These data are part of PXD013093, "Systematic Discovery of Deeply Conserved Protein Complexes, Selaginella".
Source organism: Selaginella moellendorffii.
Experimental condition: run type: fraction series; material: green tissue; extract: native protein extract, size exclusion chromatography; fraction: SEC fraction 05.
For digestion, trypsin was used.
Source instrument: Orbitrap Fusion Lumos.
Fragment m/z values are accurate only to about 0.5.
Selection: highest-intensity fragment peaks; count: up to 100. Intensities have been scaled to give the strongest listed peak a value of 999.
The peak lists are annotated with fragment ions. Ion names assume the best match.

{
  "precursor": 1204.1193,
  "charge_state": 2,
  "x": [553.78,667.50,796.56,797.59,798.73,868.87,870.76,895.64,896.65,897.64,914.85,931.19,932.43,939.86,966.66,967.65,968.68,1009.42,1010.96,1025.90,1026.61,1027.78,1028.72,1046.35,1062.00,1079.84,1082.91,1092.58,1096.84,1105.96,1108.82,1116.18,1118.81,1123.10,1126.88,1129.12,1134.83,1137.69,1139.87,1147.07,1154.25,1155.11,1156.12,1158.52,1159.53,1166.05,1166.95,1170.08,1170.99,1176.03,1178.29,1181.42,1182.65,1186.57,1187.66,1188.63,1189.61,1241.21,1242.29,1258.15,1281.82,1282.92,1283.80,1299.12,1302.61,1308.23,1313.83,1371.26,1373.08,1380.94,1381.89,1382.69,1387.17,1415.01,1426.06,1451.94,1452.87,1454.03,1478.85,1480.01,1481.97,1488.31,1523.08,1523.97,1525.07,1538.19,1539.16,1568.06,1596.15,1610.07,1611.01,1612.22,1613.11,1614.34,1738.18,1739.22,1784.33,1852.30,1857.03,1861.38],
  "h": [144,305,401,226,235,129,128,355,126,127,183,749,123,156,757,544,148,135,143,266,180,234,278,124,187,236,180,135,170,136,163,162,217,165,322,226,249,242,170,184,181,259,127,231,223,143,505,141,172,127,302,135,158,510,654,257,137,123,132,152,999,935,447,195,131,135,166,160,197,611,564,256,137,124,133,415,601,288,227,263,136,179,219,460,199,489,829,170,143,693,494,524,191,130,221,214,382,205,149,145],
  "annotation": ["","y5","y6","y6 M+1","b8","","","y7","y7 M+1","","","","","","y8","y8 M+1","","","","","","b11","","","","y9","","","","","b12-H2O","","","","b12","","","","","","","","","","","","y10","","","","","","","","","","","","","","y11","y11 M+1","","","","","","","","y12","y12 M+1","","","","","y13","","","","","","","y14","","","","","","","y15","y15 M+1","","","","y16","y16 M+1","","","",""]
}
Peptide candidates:
1. LAISTALQSAAVDSIAVEDFEEK - near certain
Modified residues: none
Molecular formula: C105H171N25O39
Monoisotopic mass: 2406.2166 Da
Explained intensity: 36%
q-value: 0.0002
Protein match: Large ribosomal subunit protein uL4c (SELMODRAFT_57647, D8R4X0)
Order not fixed by the main ion series: L1-L7, D19-K23